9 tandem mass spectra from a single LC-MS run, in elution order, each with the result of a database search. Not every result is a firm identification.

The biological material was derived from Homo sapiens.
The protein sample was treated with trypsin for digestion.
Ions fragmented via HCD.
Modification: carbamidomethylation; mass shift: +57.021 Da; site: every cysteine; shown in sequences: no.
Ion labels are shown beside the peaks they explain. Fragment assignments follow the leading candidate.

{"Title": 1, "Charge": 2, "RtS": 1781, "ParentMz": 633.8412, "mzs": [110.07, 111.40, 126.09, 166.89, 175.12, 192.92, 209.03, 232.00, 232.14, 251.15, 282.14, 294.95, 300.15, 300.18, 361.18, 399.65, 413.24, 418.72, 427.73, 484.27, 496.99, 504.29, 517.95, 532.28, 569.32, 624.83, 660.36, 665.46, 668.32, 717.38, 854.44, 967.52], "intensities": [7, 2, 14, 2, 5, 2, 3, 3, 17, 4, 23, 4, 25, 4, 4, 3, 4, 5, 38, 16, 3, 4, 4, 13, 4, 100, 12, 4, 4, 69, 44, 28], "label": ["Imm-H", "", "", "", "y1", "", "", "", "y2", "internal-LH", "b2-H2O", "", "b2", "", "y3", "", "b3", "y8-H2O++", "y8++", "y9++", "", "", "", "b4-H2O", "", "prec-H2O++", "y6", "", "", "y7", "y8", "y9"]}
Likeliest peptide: [Acetyl]-EKLHGTVVEGR (prob. 98%)
Neutral mass: 1265.668 Da

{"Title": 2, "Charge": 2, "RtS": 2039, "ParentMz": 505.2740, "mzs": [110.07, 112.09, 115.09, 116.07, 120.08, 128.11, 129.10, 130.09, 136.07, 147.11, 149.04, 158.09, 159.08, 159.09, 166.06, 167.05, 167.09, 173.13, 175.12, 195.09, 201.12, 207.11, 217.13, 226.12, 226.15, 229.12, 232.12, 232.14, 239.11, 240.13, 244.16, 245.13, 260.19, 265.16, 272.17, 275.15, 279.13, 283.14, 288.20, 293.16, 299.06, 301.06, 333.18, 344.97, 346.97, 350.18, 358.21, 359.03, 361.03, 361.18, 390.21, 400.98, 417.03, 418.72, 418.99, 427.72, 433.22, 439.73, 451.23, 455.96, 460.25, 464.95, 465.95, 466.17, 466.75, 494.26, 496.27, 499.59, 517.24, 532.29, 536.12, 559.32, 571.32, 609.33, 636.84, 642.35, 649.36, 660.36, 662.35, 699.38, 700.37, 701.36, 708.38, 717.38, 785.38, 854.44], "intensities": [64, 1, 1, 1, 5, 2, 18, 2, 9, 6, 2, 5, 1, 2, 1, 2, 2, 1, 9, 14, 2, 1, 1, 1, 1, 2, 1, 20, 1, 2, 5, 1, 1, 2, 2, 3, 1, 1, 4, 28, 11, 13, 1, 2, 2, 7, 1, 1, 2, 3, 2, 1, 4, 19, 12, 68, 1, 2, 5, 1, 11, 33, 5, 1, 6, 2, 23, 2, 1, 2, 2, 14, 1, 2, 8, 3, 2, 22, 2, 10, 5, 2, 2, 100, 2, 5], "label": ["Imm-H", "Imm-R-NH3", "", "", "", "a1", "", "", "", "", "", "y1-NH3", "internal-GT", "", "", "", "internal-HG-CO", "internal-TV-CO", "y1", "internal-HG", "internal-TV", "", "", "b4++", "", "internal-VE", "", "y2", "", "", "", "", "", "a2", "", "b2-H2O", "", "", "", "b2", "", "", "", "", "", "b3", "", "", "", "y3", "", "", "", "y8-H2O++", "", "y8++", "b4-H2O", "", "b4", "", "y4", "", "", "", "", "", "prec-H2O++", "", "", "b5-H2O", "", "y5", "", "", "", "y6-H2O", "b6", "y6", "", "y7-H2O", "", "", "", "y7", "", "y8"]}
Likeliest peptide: [Acetyl]-LHGTVVEGR (prob. 99%)
Neutral mass: 1008.533 Da

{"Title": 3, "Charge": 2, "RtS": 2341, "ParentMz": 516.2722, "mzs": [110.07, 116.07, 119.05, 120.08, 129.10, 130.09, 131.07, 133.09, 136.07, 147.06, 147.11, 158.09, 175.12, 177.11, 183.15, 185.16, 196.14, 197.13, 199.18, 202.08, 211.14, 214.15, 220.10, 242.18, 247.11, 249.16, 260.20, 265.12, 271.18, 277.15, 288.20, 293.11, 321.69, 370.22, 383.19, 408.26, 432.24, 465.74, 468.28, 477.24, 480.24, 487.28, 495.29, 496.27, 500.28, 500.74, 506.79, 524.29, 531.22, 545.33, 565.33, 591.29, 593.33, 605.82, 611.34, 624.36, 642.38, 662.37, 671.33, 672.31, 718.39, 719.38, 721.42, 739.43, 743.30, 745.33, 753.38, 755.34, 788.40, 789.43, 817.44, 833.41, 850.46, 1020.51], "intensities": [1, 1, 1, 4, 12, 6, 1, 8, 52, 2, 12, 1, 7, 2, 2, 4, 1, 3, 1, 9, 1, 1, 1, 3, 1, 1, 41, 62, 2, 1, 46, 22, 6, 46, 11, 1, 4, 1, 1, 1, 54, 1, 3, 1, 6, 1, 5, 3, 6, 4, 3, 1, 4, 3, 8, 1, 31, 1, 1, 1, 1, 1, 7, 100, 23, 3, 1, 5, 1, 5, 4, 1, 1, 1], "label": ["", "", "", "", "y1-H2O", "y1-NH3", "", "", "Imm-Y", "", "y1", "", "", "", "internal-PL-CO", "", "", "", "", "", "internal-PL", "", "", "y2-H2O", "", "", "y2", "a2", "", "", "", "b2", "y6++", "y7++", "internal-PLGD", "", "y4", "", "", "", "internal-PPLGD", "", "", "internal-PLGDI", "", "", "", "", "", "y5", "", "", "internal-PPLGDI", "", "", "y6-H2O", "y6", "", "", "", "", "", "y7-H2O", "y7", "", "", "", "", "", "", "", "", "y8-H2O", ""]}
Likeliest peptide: YEPPLGDIK (prob. 99%)
Protein match: Interleukin-12 receptor subunit beta-1 (IL12RB1, P42701) | Neutral mass: 1030.530 Da

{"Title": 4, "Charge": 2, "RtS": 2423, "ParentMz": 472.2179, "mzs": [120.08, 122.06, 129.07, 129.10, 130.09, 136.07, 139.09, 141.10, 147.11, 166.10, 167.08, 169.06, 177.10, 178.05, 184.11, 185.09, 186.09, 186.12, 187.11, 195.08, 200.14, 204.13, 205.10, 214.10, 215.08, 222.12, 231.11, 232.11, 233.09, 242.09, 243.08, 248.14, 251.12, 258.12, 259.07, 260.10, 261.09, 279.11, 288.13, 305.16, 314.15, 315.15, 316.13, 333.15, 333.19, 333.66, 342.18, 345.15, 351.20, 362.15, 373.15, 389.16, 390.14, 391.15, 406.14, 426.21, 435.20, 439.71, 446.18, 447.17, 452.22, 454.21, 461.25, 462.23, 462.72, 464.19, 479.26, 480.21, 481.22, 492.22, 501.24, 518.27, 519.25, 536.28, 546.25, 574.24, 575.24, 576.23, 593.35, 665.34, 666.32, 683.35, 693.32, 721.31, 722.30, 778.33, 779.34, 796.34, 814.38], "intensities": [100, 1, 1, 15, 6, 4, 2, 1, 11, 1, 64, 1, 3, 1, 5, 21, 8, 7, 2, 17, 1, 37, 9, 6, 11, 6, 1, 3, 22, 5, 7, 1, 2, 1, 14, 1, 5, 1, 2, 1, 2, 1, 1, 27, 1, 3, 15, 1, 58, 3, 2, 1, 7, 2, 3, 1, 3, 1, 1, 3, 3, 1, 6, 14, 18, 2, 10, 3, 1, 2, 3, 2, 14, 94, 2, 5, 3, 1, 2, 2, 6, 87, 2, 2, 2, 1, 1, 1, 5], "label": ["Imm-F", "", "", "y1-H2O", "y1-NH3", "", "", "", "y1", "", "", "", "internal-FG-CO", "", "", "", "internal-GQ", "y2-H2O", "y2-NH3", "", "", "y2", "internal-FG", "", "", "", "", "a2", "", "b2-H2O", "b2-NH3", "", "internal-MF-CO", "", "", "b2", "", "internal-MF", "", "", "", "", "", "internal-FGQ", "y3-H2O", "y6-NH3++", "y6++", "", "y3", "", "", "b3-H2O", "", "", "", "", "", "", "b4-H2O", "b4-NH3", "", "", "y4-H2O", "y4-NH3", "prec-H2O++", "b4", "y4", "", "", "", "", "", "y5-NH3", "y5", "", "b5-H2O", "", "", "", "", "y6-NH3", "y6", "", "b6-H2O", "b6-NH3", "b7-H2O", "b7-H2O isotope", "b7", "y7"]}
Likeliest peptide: QMFGQFGK isolated at M+1 (prob. 90%)
Neutral mass: 942.421 Da (M+1 peak)

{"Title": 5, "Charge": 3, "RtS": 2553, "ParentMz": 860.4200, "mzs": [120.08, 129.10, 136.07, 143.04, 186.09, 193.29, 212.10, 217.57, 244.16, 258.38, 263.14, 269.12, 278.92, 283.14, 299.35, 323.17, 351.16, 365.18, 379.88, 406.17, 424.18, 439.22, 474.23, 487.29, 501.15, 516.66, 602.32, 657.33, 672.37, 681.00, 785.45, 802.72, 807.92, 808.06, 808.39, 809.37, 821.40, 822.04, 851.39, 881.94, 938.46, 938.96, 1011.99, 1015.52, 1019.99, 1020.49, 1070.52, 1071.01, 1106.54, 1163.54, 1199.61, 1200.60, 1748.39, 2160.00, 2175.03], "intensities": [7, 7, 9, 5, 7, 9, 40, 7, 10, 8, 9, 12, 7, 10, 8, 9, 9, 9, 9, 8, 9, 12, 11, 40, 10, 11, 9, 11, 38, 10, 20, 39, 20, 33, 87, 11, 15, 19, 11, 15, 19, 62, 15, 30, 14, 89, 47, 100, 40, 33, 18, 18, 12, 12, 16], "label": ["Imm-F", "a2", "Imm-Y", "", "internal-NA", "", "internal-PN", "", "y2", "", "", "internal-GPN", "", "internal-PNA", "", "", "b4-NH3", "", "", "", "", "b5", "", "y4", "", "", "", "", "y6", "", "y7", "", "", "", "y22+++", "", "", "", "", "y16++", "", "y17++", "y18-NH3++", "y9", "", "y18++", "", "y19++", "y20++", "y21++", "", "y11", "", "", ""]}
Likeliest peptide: VGPNATYNFSQSLNAN[Deamidated]DLANSRPK (prob. 65%) or VGPNATYNFSQSLNANDLAN[Deamidated]SRPK (prob. 15%) or VGPNATYNFSQ[Deamidated]SLNANDLANSRPK (prob. 10%) or VGPNATYNFSQSLN[Deamidated]ANDLANSRPK (prob. 5%)
Positional isomers that this scan does not fully resolve.
Protein match: Melanoma-associated antigen D1 (MAGED1, Q9Y5V3) | Neutral mass: 2578.238 Da

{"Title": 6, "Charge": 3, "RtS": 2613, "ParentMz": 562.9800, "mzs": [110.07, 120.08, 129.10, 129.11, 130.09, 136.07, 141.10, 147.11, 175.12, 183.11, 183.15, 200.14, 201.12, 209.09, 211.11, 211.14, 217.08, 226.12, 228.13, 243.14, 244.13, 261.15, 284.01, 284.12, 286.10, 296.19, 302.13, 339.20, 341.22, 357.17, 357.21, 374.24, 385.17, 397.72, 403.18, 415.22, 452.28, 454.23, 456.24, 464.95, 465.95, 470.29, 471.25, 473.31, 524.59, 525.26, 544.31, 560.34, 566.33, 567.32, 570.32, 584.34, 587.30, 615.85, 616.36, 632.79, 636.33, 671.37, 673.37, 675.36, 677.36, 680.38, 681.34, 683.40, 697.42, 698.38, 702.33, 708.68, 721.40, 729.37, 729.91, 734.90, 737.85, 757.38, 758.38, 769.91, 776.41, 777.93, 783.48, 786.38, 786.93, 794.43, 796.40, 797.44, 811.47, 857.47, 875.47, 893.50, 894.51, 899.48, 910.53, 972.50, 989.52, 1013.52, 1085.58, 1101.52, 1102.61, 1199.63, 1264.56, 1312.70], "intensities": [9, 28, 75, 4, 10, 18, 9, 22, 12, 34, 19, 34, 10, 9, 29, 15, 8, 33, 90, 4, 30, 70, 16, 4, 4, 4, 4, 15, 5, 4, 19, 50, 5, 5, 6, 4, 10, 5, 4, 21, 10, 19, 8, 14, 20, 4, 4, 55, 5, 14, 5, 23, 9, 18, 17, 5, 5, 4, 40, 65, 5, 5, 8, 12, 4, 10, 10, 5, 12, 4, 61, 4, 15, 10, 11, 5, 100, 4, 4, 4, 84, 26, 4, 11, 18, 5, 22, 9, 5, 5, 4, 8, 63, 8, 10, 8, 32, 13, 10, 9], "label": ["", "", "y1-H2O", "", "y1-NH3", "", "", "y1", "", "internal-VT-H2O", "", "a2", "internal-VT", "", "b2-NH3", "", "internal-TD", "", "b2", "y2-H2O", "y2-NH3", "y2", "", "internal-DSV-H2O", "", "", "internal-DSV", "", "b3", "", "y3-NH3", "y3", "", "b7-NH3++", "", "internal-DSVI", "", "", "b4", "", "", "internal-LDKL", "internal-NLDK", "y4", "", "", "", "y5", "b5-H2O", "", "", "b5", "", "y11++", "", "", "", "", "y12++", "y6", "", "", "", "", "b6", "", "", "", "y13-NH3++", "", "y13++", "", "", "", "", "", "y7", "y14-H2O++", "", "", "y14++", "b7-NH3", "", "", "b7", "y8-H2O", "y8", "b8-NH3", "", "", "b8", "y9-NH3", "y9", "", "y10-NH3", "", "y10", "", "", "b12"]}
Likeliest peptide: INLDKLNVTDSVINK isolated at M+1 (prob. 90%)
Protein match: Serine/threonine-protein kinase RIO1 (RIOK1, Q9BRS2) | Neutral mass: 1685.918 Da (M+1 peak)

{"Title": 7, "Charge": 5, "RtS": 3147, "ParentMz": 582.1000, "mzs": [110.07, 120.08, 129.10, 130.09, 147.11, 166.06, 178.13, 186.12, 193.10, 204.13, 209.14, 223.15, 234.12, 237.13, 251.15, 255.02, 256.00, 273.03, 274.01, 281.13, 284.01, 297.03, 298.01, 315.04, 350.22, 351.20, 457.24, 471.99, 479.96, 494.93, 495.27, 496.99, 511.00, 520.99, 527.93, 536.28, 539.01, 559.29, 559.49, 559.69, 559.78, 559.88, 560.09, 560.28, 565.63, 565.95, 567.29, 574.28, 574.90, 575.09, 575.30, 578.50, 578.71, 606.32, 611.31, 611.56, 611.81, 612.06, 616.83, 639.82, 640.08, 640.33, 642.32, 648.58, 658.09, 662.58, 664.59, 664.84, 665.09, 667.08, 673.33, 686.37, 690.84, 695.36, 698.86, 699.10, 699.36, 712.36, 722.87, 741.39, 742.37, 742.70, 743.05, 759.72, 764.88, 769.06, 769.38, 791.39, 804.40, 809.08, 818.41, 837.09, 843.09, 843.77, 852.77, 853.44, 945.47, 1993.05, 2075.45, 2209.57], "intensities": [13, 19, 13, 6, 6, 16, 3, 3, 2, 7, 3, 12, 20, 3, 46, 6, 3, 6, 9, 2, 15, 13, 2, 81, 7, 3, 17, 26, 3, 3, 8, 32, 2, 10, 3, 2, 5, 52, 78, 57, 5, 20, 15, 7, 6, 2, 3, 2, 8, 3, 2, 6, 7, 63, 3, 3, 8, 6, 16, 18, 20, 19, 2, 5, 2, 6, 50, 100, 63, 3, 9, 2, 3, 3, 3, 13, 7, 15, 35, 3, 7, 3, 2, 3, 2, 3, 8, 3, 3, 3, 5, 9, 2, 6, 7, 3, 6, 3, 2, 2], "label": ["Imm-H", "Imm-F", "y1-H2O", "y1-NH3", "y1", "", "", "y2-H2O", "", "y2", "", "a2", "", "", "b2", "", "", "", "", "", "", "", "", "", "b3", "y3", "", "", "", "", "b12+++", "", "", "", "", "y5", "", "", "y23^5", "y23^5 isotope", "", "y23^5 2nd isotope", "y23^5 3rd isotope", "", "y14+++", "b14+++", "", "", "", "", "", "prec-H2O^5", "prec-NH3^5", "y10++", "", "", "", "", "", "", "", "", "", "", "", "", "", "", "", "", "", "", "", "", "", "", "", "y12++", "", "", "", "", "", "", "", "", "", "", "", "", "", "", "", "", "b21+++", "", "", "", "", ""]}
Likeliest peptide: LHVSN[Deamidated]IPFRFRDPDLRQMFGQFGK (prob. 85%) or LHVSNIPFRFRDPDLRQMFGQFGK isolated at M+1 (prob. 5%)
Either deamidation, or the instrument picked a heavier isotope.
Neutral mass: 2905.464 Da

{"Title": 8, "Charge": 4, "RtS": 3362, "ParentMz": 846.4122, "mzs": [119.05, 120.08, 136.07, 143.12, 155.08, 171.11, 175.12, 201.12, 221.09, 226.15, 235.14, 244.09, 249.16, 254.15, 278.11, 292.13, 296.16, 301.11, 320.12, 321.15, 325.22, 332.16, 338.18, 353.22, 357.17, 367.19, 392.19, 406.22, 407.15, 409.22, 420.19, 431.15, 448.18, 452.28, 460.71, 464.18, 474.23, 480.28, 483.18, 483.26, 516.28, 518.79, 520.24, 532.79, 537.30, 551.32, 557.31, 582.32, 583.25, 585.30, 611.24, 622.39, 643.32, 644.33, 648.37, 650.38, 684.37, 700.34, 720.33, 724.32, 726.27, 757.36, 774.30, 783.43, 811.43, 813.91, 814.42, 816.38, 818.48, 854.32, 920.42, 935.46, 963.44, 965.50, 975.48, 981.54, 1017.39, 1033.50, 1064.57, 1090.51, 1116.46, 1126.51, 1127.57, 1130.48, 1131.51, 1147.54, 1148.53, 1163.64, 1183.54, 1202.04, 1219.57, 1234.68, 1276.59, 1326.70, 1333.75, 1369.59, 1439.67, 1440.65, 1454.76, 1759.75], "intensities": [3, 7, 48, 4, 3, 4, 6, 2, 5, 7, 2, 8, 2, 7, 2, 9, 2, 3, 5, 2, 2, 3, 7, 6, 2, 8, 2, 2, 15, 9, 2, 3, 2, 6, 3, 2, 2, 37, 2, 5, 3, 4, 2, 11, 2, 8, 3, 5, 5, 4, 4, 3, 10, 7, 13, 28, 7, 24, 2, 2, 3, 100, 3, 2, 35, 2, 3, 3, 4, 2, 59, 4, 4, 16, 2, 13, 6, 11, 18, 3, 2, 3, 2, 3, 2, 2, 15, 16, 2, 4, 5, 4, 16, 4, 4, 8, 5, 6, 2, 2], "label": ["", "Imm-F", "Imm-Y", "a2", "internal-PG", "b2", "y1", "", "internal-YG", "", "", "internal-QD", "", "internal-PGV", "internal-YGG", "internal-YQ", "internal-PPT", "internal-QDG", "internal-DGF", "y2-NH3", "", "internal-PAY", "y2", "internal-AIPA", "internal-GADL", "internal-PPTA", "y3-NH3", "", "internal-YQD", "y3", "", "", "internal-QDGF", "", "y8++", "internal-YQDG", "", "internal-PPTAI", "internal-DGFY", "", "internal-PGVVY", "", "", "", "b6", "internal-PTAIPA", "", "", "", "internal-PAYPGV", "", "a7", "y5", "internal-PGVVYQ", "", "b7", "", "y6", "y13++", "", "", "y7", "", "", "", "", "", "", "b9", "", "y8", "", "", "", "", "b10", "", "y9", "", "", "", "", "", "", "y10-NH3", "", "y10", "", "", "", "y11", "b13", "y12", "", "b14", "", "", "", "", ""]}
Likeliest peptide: AVPPTAIPAYPGVVYQDGFYGADLYGGYAAYR (prob. 99%)
Protein match: RNA binding protein fox-1 homolog 2 (RBFOX2, O43251) | Neutral mass: 3381.620 Da

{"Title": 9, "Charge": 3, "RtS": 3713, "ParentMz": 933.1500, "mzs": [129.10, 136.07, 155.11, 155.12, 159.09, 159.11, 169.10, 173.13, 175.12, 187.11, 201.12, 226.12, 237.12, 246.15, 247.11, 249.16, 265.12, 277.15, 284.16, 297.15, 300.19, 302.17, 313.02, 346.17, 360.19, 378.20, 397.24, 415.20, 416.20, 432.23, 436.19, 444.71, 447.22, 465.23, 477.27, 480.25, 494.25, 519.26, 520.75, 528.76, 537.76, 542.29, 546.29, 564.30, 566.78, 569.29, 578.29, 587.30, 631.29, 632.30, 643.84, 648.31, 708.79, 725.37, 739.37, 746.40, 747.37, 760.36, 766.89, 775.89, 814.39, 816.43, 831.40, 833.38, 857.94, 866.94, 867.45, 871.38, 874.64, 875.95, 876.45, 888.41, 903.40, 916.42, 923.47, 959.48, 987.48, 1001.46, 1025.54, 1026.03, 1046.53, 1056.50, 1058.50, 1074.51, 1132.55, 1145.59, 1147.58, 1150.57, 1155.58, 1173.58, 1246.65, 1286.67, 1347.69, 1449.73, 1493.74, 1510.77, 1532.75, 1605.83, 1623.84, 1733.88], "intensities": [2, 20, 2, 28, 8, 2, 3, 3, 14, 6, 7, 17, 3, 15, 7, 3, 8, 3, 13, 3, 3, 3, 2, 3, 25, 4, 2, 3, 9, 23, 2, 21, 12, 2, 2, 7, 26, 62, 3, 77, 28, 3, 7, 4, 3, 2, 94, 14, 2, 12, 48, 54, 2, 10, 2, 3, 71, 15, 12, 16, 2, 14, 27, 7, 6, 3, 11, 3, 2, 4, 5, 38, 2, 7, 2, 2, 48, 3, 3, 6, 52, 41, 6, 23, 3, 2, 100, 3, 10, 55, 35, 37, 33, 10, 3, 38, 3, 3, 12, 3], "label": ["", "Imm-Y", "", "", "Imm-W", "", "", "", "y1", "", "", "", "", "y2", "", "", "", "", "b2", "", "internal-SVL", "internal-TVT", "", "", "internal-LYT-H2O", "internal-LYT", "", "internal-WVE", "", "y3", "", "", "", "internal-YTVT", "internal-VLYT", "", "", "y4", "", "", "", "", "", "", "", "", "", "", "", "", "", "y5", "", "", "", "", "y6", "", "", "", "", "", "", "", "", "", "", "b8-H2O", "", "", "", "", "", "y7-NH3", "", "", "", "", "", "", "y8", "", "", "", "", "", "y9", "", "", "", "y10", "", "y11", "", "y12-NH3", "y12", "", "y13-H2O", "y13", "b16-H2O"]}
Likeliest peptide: [Acetyl]-LQFSDQAGVSVLYTVTLWVESWAR (prob. 90%)
Protein match: Interleukin-12 receptor subunit beta-1 (IL12RB1, P42701) | Neutral mass: 2796.428 Da